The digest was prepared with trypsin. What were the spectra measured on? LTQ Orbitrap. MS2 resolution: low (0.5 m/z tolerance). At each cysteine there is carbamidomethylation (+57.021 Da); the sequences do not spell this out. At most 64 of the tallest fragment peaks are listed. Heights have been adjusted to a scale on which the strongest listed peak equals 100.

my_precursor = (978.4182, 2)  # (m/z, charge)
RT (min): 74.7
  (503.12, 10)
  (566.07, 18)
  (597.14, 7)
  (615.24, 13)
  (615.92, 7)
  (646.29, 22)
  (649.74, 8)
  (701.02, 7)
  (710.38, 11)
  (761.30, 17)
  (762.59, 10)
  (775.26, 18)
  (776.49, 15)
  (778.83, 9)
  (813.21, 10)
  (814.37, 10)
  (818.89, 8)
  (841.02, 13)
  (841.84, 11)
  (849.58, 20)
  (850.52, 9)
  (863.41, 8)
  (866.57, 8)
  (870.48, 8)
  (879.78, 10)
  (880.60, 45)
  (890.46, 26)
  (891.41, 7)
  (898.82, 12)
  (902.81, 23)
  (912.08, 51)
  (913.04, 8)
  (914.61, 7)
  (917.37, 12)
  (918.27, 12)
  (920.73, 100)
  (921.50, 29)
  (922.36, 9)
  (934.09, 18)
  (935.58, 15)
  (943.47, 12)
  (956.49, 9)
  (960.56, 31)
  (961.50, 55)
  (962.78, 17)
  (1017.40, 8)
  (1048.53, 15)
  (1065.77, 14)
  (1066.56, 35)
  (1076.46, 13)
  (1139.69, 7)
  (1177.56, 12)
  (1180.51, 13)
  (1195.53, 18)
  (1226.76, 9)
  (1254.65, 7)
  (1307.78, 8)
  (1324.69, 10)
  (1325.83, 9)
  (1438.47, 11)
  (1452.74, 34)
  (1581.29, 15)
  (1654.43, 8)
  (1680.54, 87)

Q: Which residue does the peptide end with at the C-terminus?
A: Proline, symbol P.

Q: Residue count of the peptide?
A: A total of 16 residues.

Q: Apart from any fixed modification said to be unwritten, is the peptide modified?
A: Yes, the peptide has a heavy SILAC label on K4.

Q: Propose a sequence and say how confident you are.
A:
- TDGK[Label:13C(6)]DEDLWEEQEVCP, 0.99

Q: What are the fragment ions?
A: 920.73 -> b15²⁺, 1680.54 -> b14, 912.08 -> b15-H2O²⁺, 880.60 -> b8, 1066.56 -> b9, 1452.74 -> b12, 890.46 -> y7, 1195.53 -> b10, 761.30 -> y6, 1048.53 -> b9-H2O, 615.24 -> y5-NH3, 841.02 -> b14²⁺, 1076.46 -> y8, 1177.56 -> b10-H2O, 1324.69 -> b11, 1325.83 -> b11 isotope, 863.41 -> b8-NH3, 870.48 -> y14²⁺, 1307.78 -> b11-NH3, 891.41 -> y7 isotope

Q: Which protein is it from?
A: Uncharacterized protein YGR017W (YGR017W, P53210), residues 282 to 297.